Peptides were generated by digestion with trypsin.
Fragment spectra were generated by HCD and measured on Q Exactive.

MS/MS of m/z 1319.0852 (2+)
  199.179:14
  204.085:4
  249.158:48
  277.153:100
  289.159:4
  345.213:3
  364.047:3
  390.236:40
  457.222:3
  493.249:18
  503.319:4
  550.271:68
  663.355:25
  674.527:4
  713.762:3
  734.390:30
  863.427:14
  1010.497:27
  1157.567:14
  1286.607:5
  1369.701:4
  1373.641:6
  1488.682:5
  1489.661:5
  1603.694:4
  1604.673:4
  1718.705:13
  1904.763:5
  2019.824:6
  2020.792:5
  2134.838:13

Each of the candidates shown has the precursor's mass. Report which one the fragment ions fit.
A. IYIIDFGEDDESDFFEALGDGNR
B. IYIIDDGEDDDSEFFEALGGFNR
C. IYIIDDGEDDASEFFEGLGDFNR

The answer is B, IYIIDDGEDDDSEFFEALGGFNR. Ion types: b and y; matched: 6 for A, 19 for B and 10 for C.

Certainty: firm
Annotated peaks: a2 249.158; b2 277.153; y2 289.159; b3 390.236; y4 493.249; b4 503.319; y5 550.271; y6 663.355; y7 734.390; y8 863.427; y9 1010.497; y10 1157.567; y11 1286.607; y12 1373.641; y13 1488.682; y14 1603.694; y15 1718.705; y17 1904.763; y18 2019.824; y19 2134.838